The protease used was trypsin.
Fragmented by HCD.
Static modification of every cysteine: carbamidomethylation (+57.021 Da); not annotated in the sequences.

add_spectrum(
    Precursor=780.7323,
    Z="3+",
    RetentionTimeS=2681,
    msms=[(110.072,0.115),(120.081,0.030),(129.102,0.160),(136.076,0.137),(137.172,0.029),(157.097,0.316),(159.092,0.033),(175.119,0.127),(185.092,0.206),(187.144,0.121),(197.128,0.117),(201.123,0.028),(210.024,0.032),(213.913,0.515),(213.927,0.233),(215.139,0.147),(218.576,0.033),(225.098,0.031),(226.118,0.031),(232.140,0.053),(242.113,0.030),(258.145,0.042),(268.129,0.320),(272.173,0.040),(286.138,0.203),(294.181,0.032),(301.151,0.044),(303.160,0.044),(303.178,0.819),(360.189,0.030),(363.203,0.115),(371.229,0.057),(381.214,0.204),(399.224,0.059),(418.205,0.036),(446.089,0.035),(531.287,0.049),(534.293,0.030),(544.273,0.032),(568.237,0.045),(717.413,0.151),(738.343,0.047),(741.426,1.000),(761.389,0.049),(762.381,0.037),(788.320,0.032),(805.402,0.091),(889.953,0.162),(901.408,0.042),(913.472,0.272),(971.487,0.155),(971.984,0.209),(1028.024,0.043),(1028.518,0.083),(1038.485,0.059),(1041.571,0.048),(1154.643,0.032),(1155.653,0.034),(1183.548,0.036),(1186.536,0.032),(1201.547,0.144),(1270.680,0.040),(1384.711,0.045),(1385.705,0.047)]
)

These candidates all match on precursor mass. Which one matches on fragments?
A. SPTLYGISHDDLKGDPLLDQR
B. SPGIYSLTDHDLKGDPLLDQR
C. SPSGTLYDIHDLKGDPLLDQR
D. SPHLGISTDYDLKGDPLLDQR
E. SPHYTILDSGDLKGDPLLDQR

Option A. How many b and y ions match? 17 for A, 12 for B, 10 for C, 10 for D and 10 for E.

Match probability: 0.99
Peak annotations:
110.072 H immonium
136.076 Y immonium
157.097 a2
175.119 y1
185.092 b2
187.144 internal-TL-28
197.128 internal-TL-18
201.123 internal-IS
215.139 internal-TL
225.098 internal-SH
258.145 a3
268.129 b3-18
286.138 b3
301.151 internal-KGD
303.178 y2
371.229 a4
381.214 b4-18
399.224 b4
418.205 y3
531.287 y4
544.273 b5-18
741.426 y6
761.389 y13(2+)
889.953 y16(2+)
913.472 y8
971.487 y17(2+)
971.984 y17(2+) isotope
1028.024 y18(2+)
1028.518 y18(2+) isotope
1041.571 y9
1154.643 y10
1155.653 y10 isotope
1186.536 b11
1384.711 y12
1385.705 y12 isotope